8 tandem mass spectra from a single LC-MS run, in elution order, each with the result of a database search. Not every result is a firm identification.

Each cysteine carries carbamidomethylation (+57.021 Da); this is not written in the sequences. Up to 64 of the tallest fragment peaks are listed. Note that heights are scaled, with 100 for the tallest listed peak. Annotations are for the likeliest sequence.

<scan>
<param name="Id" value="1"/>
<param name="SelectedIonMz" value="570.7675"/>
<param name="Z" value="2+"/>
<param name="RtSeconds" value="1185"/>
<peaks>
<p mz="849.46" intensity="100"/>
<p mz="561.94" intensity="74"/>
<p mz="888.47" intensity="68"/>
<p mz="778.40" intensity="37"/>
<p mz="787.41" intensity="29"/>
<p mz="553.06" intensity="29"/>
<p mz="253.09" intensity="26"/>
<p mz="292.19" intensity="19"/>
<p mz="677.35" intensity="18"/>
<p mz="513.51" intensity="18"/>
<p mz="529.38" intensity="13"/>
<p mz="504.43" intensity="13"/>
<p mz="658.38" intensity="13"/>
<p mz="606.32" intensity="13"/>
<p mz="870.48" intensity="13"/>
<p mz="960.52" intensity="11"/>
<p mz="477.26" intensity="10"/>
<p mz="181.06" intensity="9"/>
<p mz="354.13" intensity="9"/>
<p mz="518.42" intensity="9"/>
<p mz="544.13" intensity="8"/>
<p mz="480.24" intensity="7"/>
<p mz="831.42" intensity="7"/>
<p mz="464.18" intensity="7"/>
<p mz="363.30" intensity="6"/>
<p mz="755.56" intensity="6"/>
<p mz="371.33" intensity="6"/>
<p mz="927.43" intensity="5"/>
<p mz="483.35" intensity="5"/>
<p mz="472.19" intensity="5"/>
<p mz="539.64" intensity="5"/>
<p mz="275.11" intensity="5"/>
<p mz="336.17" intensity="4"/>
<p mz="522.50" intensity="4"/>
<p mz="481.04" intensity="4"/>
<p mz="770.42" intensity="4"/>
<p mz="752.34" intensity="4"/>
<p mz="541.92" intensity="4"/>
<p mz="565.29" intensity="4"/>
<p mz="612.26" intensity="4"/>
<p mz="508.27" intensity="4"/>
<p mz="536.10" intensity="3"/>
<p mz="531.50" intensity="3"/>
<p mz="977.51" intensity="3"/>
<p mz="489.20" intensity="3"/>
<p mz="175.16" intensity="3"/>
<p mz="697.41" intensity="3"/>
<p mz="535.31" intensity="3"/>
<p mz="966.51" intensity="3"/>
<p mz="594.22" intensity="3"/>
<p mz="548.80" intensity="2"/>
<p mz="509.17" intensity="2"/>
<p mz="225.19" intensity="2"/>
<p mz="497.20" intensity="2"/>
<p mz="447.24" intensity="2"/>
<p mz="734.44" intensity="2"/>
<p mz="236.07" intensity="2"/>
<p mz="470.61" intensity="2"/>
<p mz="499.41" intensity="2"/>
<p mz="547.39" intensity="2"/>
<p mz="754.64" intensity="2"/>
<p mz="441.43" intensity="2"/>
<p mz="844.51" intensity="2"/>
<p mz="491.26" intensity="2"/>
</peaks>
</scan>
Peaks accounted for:
y1: 175.16
y3: 371.33
y4: 472.19
y5: 529.38
y6: 658.38
y7: 787.41
y8: 888.47
y9 2+: 513.51
b2: 253.09
b3: 354.13
b5: 612.26
b9: 966.51
y8-H2O: 870.48
y9-H2O 2+: 504.43
b3-H2O: 336.17
b5-H2O: 594.22
b7-H2O: 752.34
b8-H2O: 849.46
a2: 225.19
prec-H2O 2+: 561.94
Shortlist: {"DHTEEGTPVR": "99%"}
Measured neutral mass: 1139.520 Da

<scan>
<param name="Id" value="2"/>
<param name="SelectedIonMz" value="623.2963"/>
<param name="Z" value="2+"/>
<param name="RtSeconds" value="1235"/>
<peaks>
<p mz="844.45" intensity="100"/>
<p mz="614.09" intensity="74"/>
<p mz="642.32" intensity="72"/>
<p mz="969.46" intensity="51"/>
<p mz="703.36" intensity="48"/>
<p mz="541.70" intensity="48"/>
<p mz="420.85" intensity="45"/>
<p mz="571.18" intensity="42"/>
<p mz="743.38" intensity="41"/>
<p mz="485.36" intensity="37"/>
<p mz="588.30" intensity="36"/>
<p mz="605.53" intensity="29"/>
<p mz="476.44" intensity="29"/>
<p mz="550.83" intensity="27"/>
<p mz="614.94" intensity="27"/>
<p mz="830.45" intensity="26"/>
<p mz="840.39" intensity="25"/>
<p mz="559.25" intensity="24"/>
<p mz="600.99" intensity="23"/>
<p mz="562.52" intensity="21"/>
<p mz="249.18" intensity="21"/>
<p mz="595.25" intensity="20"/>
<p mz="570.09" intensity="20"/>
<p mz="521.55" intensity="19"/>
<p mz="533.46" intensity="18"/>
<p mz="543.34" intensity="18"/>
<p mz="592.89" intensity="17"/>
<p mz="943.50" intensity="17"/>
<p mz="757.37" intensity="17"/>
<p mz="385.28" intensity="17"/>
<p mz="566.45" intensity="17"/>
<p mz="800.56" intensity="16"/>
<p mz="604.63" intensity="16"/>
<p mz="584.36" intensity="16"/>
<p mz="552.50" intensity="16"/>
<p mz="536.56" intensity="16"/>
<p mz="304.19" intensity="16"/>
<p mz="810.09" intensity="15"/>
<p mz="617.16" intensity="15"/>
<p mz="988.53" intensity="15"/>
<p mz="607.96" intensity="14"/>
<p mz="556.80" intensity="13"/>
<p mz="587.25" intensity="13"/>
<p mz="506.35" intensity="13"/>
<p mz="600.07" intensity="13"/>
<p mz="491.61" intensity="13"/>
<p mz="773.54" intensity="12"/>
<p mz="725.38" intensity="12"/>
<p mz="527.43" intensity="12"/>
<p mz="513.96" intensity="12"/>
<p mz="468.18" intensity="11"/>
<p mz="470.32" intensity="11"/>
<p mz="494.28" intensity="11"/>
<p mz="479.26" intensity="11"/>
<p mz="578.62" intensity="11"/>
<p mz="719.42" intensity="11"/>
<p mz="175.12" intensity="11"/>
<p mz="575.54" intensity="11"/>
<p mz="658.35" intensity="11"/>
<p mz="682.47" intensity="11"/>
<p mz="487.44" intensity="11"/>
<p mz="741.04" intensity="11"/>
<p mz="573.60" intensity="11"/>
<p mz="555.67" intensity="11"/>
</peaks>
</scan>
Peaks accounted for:
y1: 175.12
y4: 487.44
y5: 588.30
y6: 703.36
y7: 840.39
y7 2+: 420.85
y8: 969.46
y8 2+: 485.36
y9 2+: 541.70
b4: 543.34
b5: 658.35
b8: 943.50
a2: 249.18
prec-H2O 2+: 614.09
Shortlist: {"YLEHDTSPQR": "99%"}
Measured neutral mass: 1244.578 Da

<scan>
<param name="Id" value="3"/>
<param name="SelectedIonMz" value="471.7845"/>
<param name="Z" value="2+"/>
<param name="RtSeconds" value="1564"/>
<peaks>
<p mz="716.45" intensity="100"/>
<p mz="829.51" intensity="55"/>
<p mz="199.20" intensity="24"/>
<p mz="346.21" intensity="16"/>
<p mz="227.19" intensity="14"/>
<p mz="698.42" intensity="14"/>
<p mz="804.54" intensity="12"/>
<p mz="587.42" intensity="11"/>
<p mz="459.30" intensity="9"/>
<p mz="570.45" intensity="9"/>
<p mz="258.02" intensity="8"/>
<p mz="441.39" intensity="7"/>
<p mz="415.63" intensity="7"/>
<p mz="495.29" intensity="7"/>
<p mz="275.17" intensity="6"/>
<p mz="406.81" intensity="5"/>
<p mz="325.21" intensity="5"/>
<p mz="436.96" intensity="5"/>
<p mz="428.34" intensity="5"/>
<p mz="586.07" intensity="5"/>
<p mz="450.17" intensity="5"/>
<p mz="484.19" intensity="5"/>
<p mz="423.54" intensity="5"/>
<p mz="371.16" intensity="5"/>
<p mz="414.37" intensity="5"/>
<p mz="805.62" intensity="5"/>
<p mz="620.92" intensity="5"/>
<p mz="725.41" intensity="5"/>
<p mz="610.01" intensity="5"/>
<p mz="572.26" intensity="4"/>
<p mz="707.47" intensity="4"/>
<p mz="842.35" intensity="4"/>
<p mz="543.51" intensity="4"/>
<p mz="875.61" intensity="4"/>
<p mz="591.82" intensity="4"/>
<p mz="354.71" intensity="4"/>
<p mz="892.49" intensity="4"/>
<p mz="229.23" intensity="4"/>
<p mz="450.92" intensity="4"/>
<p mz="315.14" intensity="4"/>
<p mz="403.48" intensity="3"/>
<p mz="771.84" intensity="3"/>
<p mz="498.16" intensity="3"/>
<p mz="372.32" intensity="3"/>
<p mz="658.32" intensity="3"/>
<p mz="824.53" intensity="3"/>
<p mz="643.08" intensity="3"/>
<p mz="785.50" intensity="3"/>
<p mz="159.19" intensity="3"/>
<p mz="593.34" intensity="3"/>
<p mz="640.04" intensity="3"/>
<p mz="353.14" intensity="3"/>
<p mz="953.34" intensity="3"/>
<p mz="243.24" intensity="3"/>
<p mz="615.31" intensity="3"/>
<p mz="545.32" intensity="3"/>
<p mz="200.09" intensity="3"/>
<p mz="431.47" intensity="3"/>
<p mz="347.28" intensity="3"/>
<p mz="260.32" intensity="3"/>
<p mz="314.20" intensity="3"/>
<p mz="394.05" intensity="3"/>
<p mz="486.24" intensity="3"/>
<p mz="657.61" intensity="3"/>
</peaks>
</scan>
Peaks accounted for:
y2: 275.17
y3: 346.21
y4: 459.30
y5: 587.42
y6: 716.45
y7: 829.51
b2: 227.19
y5-NH3: 570.45
y6-H2O: 698.42
a2: 199.20
Shortlist: {"ILEQIAQK": "95%"}
Measured neutral mass: 941.554 Da

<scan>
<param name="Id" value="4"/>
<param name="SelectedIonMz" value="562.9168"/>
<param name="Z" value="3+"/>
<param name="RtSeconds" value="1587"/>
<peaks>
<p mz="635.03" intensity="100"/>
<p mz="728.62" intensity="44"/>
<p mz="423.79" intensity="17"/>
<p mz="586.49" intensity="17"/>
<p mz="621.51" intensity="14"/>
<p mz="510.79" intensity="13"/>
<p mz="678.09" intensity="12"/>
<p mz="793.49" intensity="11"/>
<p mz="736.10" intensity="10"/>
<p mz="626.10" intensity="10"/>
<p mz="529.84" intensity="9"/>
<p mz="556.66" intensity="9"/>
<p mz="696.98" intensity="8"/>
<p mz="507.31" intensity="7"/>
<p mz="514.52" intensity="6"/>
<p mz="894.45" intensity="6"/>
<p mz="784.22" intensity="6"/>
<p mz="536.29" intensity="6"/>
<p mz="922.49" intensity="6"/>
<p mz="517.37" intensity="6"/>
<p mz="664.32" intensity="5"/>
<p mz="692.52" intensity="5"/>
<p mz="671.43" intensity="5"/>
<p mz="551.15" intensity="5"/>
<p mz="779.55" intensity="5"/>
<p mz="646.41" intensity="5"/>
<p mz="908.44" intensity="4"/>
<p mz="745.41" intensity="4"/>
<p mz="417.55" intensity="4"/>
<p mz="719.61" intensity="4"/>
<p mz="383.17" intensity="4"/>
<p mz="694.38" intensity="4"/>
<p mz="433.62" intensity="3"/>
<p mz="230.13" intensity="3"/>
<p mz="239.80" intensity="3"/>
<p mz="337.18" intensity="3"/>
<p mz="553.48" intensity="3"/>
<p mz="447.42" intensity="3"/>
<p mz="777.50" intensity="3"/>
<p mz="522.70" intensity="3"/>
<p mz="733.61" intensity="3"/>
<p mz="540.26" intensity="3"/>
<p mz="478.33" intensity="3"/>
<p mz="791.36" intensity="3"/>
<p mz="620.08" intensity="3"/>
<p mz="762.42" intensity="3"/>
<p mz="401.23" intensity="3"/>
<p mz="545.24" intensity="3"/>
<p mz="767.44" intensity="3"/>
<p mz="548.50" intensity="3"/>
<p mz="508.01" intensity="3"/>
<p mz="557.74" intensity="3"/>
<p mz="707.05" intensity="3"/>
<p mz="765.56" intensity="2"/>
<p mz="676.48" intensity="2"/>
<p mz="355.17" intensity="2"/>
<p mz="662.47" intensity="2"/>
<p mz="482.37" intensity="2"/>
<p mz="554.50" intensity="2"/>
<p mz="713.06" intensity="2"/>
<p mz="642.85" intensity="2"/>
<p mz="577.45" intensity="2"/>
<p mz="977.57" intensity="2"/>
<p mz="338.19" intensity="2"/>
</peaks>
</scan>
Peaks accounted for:
y3: 478.33
y8 2+: 507.31
y10 2+: 586.49
y11 2+: 635.03
y11 3+: 423.79
y13 2+: 736.10
b9: 908.44
y11-H2O 2+: 626.10
Shortlist: {"ESSDPGTFSGEDFRR": "99%"}
Measured neutral mass: 1685.729 Da

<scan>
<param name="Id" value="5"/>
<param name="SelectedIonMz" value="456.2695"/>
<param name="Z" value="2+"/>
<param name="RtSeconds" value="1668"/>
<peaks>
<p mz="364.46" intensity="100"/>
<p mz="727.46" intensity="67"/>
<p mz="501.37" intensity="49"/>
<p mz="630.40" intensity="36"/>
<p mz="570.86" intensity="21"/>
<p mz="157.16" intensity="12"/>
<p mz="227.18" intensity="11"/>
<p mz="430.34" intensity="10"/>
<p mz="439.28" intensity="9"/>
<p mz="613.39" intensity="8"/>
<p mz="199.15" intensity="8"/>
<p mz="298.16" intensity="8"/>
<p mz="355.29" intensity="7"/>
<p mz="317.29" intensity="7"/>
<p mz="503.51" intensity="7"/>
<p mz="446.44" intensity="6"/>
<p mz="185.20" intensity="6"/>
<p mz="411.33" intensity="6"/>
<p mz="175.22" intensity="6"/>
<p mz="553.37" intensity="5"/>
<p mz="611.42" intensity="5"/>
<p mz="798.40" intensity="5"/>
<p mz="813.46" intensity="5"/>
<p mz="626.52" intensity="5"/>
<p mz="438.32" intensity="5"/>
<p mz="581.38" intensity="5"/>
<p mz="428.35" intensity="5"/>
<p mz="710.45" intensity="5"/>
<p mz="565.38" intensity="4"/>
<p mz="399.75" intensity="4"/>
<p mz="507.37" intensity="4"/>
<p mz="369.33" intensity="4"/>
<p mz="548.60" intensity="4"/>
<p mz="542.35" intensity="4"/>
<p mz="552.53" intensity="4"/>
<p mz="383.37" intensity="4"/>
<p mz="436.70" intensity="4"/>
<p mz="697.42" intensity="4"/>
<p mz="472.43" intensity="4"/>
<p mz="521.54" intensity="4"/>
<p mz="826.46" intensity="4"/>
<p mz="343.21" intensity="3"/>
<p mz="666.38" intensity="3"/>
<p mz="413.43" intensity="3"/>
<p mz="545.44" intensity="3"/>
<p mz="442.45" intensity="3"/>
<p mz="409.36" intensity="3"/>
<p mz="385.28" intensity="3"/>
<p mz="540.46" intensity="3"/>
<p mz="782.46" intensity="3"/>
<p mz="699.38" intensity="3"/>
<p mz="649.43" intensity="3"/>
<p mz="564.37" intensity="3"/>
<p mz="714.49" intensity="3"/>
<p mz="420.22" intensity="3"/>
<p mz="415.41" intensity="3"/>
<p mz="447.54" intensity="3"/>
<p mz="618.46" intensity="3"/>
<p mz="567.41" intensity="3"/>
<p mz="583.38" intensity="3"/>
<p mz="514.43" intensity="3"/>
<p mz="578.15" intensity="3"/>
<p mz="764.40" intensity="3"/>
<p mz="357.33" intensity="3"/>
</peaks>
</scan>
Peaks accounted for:
y1: 175.22
y3: 317.29
y4: 430.34
y5: 501.37
y6: 630.40
y7: 727.46
y7 2+: 364.46
b2: 185.20
b4: 411.33
b7: 666.38
y6-NH3: 613.39
y7-NH3: 710.45
a2 or y1-H2O: 157.16
Shortlist: {"AIPEALAAR": "95%"}
Measured neutral mass: 910.524 Da

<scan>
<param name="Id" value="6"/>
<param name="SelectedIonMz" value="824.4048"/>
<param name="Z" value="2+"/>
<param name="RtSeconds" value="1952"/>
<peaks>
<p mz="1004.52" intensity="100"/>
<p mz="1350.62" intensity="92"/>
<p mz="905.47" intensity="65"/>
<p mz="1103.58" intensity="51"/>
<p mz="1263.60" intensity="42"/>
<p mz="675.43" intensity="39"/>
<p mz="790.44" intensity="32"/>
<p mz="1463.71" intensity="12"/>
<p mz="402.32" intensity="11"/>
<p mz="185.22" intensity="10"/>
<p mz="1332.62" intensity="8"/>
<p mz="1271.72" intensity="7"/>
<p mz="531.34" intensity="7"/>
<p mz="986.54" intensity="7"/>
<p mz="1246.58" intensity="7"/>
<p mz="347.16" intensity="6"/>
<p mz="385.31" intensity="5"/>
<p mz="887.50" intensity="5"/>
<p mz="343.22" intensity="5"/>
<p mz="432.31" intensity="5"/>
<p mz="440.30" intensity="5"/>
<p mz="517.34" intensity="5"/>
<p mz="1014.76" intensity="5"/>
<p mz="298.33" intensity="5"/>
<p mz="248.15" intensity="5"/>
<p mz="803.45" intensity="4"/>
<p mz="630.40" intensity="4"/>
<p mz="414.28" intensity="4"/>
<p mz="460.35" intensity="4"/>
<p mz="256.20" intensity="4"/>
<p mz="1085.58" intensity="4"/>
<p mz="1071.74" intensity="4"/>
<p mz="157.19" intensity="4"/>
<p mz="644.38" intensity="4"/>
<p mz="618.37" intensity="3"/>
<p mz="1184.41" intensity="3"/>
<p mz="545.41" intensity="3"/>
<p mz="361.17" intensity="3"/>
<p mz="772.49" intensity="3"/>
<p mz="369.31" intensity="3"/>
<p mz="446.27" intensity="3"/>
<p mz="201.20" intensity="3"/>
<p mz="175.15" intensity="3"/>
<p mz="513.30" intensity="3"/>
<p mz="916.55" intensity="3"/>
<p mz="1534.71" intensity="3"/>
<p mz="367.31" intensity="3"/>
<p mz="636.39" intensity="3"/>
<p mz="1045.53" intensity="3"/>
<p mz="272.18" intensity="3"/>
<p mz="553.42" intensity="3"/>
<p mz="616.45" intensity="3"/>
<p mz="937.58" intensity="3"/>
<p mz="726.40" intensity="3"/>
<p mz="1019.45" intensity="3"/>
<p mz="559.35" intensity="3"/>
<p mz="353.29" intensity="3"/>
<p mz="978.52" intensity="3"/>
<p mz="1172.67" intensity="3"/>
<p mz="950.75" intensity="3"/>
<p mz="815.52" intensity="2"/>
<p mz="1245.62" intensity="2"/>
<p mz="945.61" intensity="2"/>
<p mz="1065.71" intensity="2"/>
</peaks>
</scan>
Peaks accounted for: no assignments
Shortlist: none found
Measured neutral mass: 1646.795 Da

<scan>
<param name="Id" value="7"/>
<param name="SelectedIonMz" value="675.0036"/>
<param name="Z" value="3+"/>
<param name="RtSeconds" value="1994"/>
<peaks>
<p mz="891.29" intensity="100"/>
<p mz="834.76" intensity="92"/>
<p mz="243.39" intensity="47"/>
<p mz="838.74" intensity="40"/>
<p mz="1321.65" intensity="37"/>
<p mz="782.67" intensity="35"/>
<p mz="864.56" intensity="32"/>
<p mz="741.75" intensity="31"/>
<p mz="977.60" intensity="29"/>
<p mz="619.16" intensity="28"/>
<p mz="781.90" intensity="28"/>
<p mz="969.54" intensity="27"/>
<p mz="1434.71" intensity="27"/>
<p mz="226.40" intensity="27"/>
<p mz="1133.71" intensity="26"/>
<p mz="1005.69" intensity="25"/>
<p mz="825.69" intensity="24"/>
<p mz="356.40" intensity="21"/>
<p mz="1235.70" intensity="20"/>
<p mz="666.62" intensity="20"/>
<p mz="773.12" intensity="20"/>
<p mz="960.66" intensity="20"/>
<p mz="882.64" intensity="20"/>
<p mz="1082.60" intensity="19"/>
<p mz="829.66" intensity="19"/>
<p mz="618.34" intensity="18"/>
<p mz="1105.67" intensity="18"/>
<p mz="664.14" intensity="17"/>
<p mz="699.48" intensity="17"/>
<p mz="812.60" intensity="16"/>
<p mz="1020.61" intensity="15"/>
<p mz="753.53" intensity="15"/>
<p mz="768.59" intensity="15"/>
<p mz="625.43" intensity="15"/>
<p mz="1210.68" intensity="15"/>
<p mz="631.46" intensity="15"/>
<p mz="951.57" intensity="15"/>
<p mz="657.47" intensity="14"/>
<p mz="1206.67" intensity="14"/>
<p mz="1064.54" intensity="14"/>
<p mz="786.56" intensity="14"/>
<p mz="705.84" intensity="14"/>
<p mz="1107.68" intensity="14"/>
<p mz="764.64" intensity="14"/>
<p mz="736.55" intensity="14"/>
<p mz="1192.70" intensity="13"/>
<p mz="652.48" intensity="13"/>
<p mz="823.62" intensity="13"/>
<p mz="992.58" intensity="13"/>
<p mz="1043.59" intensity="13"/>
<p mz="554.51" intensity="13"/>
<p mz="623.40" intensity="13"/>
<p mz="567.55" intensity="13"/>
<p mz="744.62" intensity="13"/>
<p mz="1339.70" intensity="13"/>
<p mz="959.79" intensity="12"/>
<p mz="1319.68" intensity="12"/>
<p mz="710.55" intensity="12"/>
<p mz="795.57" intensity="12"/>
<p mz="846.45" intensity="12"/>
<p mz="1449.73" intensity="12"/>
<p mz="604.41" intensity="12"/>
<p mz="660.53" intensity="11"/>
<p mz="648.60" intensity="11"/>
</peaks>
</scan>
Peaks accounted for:
y5: 625.43
y6: 753.53
y7: 882.64
y8: 969.54
y9: 1082.60
y10: 1210.68
y11: 1339.70
y13 2+: 741.75
y15 2+: 834.76
y16 2+: 891.29
b2: 243.39
b3: 356.40
b15 2+: 838.74
b17 2+: 959.79
y6-NH3: 736.55
y7-H2O: 864.56
b8-H2O: 795.57
Shortlist: {"NQLGEAAEKLSEQYDKIS": "99%"}
Measured neutral mass: 2021.989 Da

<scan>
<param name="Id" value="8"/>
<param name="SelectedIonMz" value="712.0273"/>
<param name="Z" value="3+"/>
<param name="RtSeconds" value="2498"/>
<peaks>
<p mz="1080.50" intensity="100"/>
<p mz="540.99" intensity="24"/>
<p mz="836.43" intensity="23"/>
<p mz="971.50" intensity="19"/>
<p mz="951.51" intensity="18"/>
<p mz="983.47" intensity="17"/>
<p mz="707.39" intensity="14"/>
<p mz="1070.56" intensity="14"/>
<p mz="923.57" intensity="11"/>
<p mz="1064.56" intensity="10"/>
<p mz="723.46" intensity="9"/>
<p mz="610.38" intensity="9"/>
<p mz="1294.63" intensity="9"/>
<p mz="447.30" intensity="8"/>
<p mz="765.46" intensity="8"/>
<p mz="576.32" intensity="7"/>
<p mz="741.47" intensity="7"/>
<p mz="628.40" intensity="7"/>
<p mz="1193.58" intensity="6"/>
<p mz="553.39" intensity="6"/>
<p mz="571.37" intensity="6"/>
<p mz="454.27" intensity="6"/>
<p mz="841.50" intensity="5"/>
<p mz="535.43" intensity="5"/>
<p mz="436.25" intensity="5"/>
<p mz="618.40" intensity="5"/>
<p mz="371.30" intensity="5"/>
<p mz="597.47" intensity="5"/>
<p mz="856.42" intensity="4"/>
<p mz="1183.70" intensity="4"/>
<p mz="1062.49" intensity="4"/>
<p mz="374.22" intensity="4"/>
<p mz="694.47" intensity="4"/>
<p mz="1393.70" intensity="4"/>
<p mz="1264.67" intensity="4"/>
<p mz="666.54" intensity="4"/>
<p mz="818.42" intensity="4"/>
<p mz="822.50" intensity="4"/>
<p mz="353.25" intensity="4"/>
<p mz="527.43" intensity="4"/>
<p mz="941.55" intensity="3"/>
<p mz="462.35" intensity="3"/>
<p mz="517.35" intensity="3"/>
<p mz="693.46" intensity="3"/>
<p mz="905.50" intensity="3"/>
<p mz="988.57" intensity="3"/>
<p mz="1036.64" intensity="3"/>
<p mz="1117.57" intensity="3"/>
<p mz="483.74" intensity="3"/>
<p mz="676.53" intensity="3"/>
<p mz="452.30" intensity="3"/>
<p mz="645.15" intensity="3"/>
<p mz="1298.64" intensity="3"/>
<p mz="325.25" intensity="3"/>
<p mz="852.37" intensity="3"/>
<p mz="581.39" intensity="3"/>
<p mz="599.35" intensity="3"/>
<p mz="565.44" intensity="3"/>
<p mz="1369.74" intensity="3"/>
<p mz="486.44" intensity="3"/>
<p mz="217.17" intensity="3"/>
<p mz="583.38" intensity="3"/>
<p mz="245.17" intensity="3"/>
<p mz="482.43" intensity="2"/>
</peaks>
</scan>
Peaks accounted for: no assignments
Shortlist: no reliable match
Measured neutral mass: 2133.060 Da

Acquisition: Sample conditions: run type: fraction series; organism: Candidatus Nanohaloarchaeum antarcticus with Halorubrum lacusprofundi (enrichment co-culture); material: cells (whole cell protein extract); extract: SDS-PAGE gel slice, in-gel trypsin digest; fraction: gel slice below 52 kDa. Cleaved with trypsin. Acquisition instrument: Orbitrap Fusion Lumos. Fragment m/z values are accurate only to about 0.5.